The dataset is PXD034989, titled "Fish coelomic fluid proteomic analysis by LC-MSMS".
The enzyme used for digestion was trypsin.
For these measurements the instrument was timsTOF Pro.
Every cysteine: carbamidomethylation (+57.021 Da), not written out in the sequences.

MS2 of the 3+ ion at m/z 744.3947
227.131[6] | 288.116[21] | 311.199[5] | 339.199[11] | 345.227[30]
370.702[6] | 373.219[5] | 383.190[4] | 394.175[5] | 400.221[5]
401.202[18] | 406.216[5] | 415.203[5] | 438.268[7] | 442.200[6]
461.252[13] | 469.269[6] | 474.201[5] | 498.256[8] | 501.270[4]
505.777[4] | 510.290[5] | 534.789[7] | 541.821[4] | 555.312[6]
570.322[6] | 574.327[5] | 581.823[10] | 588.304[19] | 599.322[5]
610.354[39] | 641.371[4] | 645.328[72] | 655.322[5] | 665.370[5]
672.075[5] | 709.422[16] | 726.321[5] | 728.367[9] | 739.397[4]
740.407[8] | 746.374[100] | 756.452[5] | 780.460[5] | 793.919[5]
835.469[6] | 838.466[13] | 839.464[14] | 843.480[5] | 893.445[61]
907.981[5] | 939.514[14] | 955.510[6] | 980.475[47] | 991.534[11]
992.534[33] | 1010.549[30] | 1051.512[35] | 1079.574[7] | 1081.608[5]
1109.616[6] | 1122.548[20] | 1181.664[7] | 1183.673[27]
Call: TGELPLQVTAVAASFTGQDAVR
Confidence: 0.99
Modifications: none
Calculated mass: 2230.1594 Da
Precursor error: +1.3 ppm
Precursor neutral mass: 2230.162 Da
Peak assignments: 288.116 b3; 339.199 internal PLQ; 345.227 y3; 383.190 b4-18; 401.202 b4; 438.268 internal PLQV; 498.256 b5; 588.304 y5; 610.354 internal PLQVTA; 645.328 y6; 728.367 y7-18; 739.397 b7; 746.374 y7; 838.466 b8; 893.445 y8; 939.514 b9; 980.475 y9; 992.534 b10-18; 1010.549 b10; 1051.512 y10; 1109.616 b11; 1122.548 y11